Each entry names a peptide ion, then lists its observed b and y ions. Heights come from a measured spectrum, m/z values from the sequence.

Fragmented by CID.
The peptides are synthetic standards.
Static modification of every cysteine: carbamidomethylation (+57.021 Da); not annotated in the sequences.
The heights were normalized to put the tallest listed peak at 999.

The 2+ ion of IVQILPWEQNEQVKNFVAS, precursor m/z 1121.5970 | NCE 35
341.218	90	b3
423.224	20	y4
454.302	220	b4
537.267	20	y5
567.386	300	b5
568.291	90	y10(2+)
664.439	10	b6
665.362	280	y6
696.841	30	y12(2+)
764.430	60	y7
838.407	120	y14(2+)
850.519	40	b7
892.489	80	y8
894.949	100	y15(2+)
910.489	50	b15(2+)
951.491	30	y16(2+)
979.561	70	b8
984.023	659	b16(2+)
1015.521	170	y17(2+)
1021.531	50	y9
1033.557	999	b17(2+)
1065.055	60	y18(2+)
1069.076	689	b18(2+)
1107.620	30	b9
1135.574	20	y10
1221.663	20	b10
1263.633	50	y11
1350.705	80	b11
1392.675	60	y12
1478.764	60	b12
1577.832	250	b13
1578.755	290	y13
1675.807	879	y14
1705.927	50	b14
1788.891	80	y15
1819.970	20	b15
1901.976	10	y16
1967.039	10	b16

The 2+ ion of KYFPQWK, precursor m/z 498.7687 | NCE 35
147.113	10	y1
292.166	60	b2
333.192	80	y2
439.234	90	b3
461.251	20	y3
558.303	410	y4
664.345	60	b5
705.372	639	y5
850.425	90	b6
868.435	999	y6

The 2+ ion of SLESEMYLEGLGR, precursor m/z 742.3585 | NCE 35
232.140	290	y2
330.166	90	b3
345.224	120	y3
402.246	999	y4
417.198	70	b4
469.742	210	y8(2+)
531.289	779	y5
546.241	140	b5
577.779	20	y10(2+)
642.300	190	y11(2+)
644.373	689	y6
677.281	310	b6
698.842	30	y12(2+)
807.436	729	y7
840.344	290	b7
938.476	609	y8
953.428	350	b8
1067.519	190	y9
1082.471	589	b9
1139.493	160	b10
1154.551	350	y10
1252.577	689	b11
1283.594	150	y11
1309.598	150	b12

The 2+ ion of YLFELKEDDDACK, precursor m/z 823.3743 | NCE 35
277.155	238	b2
307.143	136	y2
362.134	45	y6(2+)
378.181	363	y3
424.223	114	b3
462.247	68	b7(2+)
490.703	114	y8(2+)
493.208	556	y4
519.761	114	b8(2+)
547.245	148	y9(2+)
553.266	250	b4
577.274	57	b9(2+)
608.234	397	y5
611.766	102	y10(2+)
634.788	91	b10(2+)
666.350	340	b5
670.306	68	b11(2+)
685.301	681	y11(2+)
723.261	454	y6
741.843	238	y12(2+)
750.322	397	b12(2+)
794.445	238	b6
852.304	999	y7
923.487	170	b7
980.399	999	y8
1038.514	261	b8
1093.483	636	y9
1153.541	556	b9
1222.526	272	y10
1268.568	409	b10
1339.605	148	b11
1369.594	284	y11
1482.678	11	y12
1499.636	136	b12